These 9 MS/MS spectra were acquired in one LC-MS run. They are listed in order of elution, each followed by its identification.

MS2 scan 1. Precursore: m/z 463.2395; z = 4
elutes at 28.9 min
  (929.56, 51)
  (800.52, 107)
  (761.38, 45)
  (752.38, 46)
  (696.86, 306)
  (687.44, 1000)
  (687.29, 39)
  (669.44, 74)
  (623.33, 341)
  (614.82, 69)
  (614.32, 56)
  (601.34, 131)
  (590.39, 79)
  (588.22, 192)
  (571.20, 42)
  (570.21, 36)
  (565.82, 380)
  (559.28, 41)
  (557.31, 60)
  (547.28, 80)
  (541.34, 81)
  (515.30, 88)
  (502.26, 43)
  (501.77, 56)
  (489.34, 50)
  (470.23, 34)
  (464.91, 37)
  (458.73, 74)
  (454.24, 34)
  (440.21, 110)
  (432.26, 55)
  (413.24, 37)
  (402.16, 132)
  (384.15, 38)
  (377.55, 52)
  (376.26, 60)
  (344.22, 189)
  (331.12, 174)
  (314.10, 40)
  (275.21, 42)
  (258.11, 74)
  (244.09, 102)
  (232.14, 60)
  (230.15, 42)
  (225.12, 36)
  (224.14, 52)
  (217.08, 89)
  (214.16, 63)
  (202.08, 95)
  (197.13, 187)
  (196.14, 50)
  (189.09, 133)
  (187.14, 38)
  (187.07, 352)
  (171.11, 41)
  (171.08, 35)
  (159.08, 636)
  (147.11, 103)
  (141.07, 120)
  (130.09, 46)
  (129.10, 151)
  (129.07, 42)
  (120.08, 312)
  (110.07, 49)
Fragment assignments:
- y1 +K, 147.11
- y8^2, 515.30
- y9^2 +T, 565.82
- y9^3, 377.55
- y10^2 +D, 623.33
- y11^2 +F, 696.86
- y11^3, 464.91
- y12^2 +E, 761.38
- y1-18, 129.10
- y1-17, 130.09
- y9-17^2, 557.31
- y10-18^2, 614.32
- y10-17^2, 614.82
- y12-18^2, 752.38
- b2-18, 224.14
- b2-17, 225.12
- b4-18, 440.21
- a2, 214.16
- precursor-18^4, 458.73
- F immonium, 120.08
Best candidate: QLSEFDTEREQLRAK
Estimated probability: 90%
Modified residues: none; Calculated monoisotopic mass: 1848.9330 Da; Matched intensity: 32%; Backbone bonds with an ion: 6 of 14; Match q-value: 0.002; Observed mass: 1848.929 Da
Probably mixed in: DAASNEIPTLTKK [z=3] - b2 187.07, b3 258.11, y2 275.21, y3 376.26, y4 489.34, y6 687.44, y7 800.52

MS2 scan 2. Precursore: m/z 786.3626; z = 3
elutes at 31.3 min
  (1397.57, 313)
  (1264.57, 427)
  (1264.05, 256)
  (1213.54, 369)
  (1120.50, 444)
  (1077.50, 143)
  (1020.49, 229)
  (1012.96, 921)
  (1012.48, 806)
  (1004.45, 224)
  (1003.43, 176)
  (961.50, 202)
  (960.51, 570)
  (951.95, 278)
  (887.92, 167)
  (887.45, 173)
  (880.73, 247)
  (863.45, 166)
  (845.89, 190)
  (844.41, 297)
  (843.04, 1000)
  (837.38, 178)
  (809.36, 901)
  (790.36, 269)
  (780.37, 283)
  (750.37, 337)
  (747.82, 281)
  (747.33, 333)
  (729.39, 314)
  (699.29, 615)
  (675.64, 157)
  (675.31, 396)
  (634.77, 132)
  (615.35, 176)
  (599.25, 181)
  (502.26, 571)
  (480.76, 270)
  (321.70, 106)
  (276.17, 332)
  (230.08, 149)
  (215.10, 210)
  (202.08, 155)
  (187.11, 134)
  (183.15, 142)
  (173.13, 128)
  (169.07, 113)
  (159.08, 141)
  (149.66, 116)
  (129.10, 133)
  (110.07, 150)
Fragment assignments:
- y6, 502.26
- y8 +TF, 750.37
- y9 +I, 863.45
- y10 +P, 960.51
- y10^2, 480.76
- y18^2, 887.45
- y19^2 +E, 951.95
- y20^2 +H, 1020.49
- b11^2, 599.25
- b12^2 +A, 634.77
- b13 +E, 1397.57
- b13^2, 699.29
- b14^2 +P, 747.82
- y1-18, 129.10
- y2-17, 187.11
- b16-18^2, 845.89
- precursor-18^3, 780.37
- internal SGG, 202.08
- H immonium, 110.07
Best candidate: MADHEGARAEEAEPITFPSGGGK
Estimated probability: 90%
Modified residues: none; Calculated monoisotopic mass: 2356.0754 Da; Matched intensity: 34%; Backbone bonds with an ion: 9 of 22; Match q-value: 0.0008; Organism: Mus musculus; Observed mass: 2356.066 Da

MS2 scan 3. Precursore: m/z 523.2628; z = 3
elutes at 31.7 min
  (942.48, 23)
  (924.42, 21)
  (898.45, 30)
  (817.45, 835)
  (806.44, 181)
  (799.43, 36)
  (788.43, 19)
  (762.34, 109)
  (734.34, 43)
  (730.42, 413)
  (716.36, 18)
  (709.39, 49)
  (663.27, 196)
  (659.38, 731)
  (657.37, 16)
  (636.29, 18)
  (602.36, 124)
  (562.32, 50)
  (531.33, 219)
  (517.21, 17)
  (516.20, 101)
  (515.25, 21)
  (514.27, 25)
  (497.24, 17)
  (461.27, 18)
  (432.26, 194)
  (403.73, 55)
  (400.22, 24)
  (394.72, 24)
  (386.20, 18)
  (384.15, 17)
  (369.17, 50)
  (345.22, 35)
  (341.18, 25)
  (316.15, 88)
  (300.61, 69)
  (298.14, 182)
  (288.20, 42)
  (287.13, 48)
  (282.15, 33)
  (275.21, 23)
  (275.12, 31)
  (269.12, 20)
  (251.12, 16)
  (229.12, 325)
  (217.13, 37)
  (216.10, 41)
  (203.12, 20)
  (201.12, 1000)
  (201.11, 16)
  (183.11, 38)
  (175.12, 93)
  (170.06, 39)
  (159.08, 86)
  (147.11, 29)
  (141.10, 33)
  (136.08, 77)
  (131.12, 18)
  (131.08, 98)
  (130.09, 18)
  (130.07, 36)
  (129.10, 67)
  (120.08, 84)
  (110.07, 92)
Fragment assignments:
- y1 +K, 147.11
- y2 +K, 275.21
- y4 +GE, 461.27
- y5 +T, 562.32
- y6 +F, 709.39
- y7 +P, 806.44
- y7^2, 403.73
- b4, 516.20
- b5 +F, 663.27
- b6 +V, 762.34
- y1-18, 129.10
- y1-17, 130.09
- y7-18, 788.43
- y7-18^2, 394.72
- b3-17, 384.15
- a6, 734.34
- F immonium, 120.08
Best candidate: DREDFVPFTGEKK
Estimated probability: 90%
Modified residues: none; Calculated monoisotopic mass: 1566.7678 Da; Matched intensity: 16%; Backbone bonds with an ion: 8 of 12; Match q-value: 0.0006; Observed mass: 1566.767 Da
Probably mixed in: DLSAGAVSAVR [z=2] - y1 175.12, b2 229.12, b3 316.15, y3 345.22, y4 432.26, b6 515.25, y5 531.33, y6 602.36, y7 659.38, y8 730.42, y9 817.45

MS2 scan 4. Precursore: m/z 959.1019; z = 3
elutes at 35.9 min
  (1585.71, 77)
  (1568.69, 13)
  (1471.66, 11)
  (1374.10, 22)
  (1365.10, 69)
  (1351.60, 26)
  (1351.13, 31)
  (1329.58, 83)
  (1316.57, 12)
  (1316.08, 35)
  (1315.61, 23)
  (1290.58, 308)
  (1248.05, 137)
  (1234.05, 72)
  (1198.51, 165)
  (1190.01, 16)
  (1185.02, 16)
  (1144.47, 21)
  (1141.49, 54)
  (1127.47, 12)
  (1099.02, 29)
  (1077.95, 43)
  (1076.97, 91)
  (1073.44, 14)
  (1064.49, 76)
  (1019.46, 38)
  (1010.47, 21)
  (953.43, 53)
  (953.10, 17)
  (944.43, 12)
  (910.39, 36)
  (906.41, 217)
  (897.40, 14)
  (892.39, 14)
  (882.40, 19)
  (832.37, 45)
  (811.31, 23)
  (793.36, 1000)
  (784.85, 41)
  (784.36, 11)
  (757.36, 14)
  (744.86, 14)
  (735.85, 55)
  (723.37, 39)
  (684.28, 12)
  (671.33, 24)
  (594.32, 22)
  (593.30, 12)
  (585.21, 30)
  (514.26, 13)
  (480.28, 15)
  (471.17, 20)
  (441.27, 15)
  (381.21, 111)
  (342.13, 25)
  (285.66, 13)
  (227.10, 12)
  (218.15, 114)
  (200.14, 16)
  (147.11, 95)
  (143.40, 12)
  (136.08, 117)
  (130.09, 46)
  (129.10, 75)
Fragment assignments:
- y1 +K, 147.11
- y2 +A, 218.15
- y3 +Y, 381.21
- y4 +V, 480.28
- y5 +N, 594.32
- y6 +E, 723.37
- y9 +PED, 1064.49
- y11 +PE, 1290.58
- b3 +RQR, 441.27
- b4^2 +E, 285.66
- b8^2, 514.26
- b10^2 +WQ, 671.33
- b11^2 +E, 735.85
- b12 +D, 1585.71
- b12^2, 793.36
- b14^2 +PE, 906.41
- b16^2 +PE, 1019.46
- b17^2 +D, 1076.97
- b18^2 +E, 1141.49
- b19^2 +N, 1198.51
- b20^2 +V, 1248.05
- b21^2 +Y, 1329.58
- b22^2 +A, 1365.10
- y1-18, 129.10
- y1-17, 130.09
- y2-18, 200.14
- y22-17^2, 1351.60
- b12-17, 1568.69
- b12-18^2, 784.36
- b12-17^2, 784.85
- b14-18^2, 897.40
- b19-17^2, 1190.01
- precursor-18^3, 953.10
- precursor-17^3, 953.43
- internal EP, 227.10
- internal EDP, 342.13
- internal EDPE, 471.17
- internal PEDEN, 585.21
- internal PEDENV, 684.28
- Y immonium, 136.08
Best candidate: RQREPTMQWQEDPEPEDENVYAK
Estimated probability: 99%
Modified residues: none; Calculated monoisotopic mass: 2874.2879 Da; Matched intensity: 86%; Backbone bonds with an ion: 14 of 22; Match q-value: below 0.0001; Organism: Mus musculus; Observed mass: 2874.284 Da

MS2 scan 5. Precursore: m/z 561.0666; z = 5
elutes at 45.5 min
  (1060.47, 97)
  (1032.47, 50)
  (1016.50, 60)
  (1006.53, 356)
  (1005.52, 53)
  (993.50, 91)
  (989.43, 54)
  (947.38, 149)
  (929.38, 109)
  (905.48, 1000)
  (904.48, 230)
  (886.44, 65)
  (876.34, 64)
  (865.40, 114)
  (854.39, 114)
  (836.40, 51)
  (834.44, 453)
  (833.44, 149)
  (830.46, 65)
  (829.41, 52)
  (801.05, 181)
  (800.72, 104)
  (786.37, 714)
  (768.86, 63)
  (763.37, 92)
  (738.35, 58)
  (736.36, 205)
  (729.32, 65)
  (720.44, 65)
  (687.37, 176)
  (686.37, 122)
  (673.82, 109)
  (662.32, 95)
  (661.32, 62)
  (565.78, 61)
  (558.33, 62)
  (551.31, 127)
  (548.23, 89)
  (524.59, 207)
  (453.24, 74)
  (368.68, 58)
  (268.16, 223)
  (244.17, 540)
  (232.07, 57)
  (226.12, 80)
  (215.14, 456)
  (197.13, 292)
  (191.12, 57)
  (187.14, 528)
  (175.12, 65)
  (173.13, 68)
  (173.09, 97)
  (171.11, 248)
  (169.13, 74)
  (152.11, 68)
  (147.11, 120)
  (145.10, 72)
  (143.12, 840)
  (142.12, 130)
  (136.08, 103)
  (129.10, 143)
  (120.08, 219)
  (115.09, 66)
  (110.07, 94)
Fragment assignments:
- y1 +R, 175.12
- y3 +FM, 453.24
- y5 +PW, 736.36
- y5^2, 368.68
- y6 +E, 865.40
- y7 +K, 993.50
- y8^2 +H, 565.78
- y10^2 +SE, 673.82
- y12^2 +PQ, 786.37
- y12^3, 524.59
- y14^2 +SL, 886.44
- y19^3, 800.72
- b2 +GL, 171.11
- b15^2, 836.40
- y11-17^2, 729.32
- a2, 143.12
- H immonium, 110.07
- F immonium, 120.08
- y19^3 iso1, 801.05
Best candidate: GLAC[Carbamidomethyl]EERDVSLPQSEHKEPWFMR
Estimated probability: 99%
Modified residues: carbamidomethylation on C4; Calculated monoisotopic mass: 2800.3061 Da; Matched intensity: 33%; Backbone bonds with an ion: 11 of 22; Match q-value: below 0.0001; Organism: Mus musculus; Observed mass: 2800.297 Da
Probably mixed in: LTAFEEAIPK [z=2] - y1 147.11, b2 215.14, y2 244.17, y6 686.37, y7 833.44, y8 904.48, y9 1005.52

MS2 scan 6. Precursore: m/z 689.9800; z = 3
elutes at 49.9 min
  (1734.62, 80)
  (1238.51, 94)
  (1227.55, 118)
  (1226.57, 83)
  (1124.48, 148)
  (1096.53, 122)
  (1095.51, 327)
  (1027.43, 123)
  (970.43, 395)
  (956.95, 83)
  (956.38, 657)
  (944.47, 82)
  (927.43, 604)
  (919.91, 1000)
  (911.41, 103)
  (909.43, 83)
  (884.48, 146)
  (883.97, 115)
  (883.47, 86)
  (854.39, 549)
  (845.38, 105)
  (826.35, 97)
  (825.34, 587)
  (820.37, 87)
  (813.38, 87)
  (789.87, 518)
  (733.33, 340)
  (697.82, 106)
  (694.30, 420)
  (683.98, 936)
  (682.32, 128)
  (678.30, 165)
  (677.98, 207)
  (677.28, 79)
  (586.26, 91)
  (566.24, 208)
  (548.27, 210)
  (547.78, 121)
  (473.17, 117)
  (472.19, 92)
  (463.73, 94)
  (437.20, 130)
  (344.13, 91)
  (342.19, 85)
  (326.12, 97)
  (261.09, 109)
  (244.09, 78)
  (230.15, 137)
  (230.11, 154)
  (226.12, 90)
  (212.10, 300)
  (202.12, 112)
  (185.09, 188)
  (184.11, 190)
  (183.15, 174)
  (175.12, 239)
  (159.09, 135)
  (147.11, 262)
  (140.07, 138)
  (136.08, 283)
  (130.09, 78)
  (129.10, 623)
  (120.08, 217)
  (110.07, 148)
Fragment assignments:
- y1 +R, 175.12
- y3 +MM, 437.20
- y4 +E, 566.24
- y5 +Q, 694.30
- y6 +M, 825.34
- y7 +M, 956.38
- y8 +A, 1027.43
- y9 +P, 1124.48
- y10 +N, 1238.51
- y11^2 +R, 697.82
- y12^2 +A, 733.33
- y13^2 +L, 789.87
- y14^2 +E, 854.39
- y15^2 +M, 919.91
- y16^2 +T, 970.43
- b2 +QT, 230.11
- b8, 944.47
- y5-17, 677.28
- y14-18^2, 845.38
- y15-17^2, 911.41
- b2-18, 212.10
- b3-17, 344.13
- b4-18, 472.19
- b4-17, 473.17
- b5-17, 586.26
- b7-17, 813.38
- b8-17, 927.43
- b8-18^2, 463.73
- b10-17, 1095.51
- b10-18^2, 547.78
- b10-17^2, 548.27
- b11-17, 1226.57
- a2, 202.12
- precursor-18^3, 683.98
- internal ME, 261.09
- internal ARN, 342.19
Best candidate: QTMELARNPAMMQEMMR
Estimated probability: 99%
Modified residues: none; Calculated monoisotopic mass: 2066.9192 Da; Matched intensity: 69%; Backbone bonds with an ion: 15 of 16; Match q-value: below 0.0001; Observed mass: 2066.918 Da

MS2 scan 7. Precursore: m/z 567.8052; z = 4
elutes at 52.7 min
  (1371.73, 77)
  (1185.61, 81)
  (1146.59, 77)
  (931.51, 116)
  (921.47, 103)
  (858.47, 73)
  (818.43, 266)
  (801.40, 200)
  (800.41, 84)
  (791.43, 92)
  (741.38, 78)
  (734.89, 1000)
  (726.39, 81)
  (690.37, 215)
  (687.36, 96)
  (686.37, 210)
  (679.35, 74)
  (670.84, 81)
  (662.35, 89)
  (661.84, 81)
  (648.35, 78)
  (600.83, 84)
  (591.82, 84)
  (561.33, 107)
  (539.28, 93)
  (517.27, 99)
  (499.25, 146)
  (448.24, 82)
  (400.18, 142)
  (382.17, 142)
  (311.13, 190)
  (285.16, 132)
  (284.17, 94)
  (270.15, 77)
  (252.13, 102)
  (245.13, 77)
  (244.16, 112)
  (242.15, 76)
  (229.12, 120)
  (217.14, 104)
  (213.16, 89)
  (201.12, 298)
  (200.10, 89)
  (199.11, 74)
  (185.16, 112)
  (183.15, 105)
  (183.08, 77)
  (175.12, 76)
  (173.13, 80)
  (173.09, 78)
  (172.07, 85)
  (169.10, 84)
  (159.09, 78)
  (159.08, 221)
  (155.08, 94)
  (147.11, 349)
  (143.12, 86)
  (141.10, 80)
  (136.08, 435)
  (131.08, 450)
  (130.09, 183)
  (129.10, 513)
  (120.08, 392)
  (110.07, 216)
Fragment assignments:
- y1 +K, 147.11
- y2 +H, 284.17
- y11, 1371.73
- y11^2, 686.37
- y12^2 +P, 734.89
- y13^2 +L, 791.43
- b2 +SA, 159.08
- y1-18, 129.10
- y1-17, 130.09
- b6-17, 539.28
- a2, 131.08
- internal NGL, 285.16
- H immonium, 110.07
- Y immonium, 136.08
Best candidate: SANGLLMLPPKTEQYVELHK
Estimated probability: 90%
Modified residues: none; Calculated monoisotopic mass: 2267.1984 Da; Matched intensity: 42%; Backbone bonds with an ion: 6 of 19; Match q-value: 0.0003; Observed mass: 2267.192 Da
Probably mixed in: EAQAVPATLQELEATK [z=3] - b4 400.18, y4 448.24, b5 499.25, y6 690.37, y7 818.43, y8 931.51

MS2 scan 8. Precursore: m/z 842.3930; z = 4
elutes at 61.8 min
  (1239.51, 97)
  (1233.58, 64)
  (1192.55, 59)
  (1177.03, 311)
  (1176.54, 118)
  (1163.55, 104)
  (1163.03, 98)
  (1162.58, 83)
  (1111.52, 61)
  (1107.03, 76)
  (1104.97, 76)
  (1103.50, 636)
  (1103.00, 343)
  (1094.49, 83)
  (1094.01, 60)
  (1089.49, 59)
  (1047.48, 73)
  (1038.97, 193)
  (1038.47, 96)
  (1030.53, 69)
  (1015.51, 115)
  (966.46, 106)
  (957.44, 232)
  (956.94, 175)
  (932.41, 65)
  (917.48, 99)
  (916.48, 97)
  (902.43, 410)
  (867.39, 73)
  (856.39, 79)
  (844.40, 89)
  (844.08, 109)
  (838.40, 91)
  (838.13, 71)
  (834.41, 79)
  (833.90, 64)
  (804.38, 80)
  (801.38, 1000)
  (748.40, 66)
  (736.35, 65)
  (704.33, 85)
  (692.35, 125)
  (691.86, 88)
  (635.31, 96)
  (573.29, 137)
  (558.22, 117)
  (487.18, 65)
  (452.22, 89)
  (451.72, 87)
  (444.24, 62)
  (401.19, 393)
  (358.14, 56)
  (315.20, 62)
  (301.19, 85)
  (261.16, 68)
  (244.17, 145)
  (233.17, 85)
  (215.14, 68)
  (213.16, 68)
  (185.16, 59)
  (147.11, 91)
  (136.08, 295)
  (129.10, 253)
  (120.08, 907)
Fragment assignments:
- y1 +K, 147.11
- y2 +P, 244.17
- y3 +A, 315.20
- y4 +E, 444.24
- y6 +ME, 704.33
- y7 +P, 801.38
- y7^2, 401.19
- y8 +T, 902.43
- y8^2, 451.72
- y9 +L, 1015.51
- y10 +F, 1162.58
- y18^2, 1047.48
- b5, 573.29
- b6 +Y, 736.35
- b7 +M, 867.39
- b8 +V, 966.46
- b17^2, 956.94
- b18^2 +Y, 1038.47
- b19^2 +E, 1103.00
- b20^2 +F, 1176.54
- y1-18, 129.10
- y18-17^2, 1038.97
- y20-18^2, 1163.55
- y21-17^2, 1192.55
- b19-18^2, 1094.01
- b19-17^2, 1094.49
- precursor-17^4, 838.13
- internal LT, 215.14
- internal FL-28, 233.17
- internal FL, 261.16
- internal PME, 358.14
- internal PMEE, 487.18
- F immonium, 120.08
- Y immonium, 136.08
- y8^2 iso1, 452.22
- b17^2 iso1, 957.44
- b20^2 iso1, 1177.03
Best candidate: IDKTDYMVGSYGPRAEEYEFLTPMEEAPK
Estimated probability: 99%
Modified residues: none; Calculated monoisotopic mass: 3365.5472 Da; Matched intensity: 71%; Backbone bonds with an ion: 16 of 28; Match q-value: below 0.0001; Organism: Mus musculus; Observed mass: 3365.543 Da

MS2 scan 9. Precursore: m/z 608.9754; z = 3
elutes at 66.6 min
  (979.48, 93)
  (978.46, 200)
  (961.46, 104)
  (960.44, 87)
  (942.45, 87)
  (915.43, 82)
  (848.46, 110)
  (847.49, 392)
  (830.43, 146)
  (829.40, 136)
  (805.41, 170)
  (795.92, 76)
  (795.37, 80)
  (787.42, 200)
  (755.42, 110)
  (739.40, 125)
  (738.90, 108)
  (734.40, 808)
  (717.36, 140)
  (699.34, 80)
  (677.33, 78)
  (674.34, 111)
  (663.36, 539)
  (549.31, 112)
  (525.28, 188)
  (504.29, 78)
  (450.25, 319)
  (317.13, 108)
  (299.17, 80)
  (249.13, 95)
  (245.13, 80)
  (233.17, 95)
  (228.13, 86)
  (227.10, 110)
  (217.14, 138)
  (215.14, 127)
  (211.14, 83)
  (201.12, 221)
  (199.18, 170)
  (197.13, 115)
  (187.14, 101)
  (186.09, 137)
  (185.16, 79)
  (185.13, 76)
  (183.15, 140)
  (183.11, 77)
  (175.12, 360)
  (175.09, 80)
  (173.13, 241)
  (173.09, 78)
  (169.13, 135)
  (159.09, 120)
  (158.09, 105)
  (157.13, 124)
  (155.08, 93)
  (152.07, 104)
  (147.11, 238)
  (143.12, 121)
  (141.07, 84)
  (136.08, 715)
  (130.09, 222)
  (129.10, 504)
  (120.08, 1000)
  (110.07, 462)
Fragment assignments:
- y1 +R, 175.12
- y3 +FQ, 450.25
- y4 +V, 549.31
- y5 +N, 663.36
- y6 +A, 734.40
- y9^2 +AML, 525.28
- b3 +MGQ, 317.13
- y1-17, 158.09
- y6-17, 717.36
- b9-18, 829.40
- internal GQL, 299.17
- F immonium, 120.08
Best candidate: MGQLTTSGAMLANVFQR
Estimated probability: 99%
Modified residues: none; Calculated monoisotopic mass: 1823.9022 Da; Matched intensity: 33%; Backbone bonds with an ion: 7 of 16; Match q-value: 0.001; Observed mass: 1823.904 Da

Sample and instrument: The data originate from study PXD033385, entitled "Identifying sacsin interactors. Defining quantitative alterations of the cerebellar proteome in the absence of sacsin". Species listed for the study: Homo sapiens and Mus musculus. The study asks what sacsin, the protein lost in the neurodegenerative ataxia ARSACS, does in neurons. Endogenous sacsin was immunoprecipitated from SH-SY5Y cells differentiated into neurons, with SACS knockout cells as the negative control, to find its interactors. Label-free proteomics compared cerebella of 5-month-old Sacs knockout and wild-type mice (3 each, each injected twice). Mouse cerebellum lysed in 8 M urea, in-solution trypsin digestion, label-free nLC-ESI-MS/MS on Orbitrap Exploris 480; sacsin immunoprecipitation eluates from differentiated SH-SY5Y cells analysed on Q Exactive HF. Conditions of this sample: strain: C57BL/6; material: cerebellum; genotype: wild type; extract: whole tissue lysate (8 M urea); method: Orbitrap Exploris 480. Digested with trypsin. Fragmentation was carried out by HCD.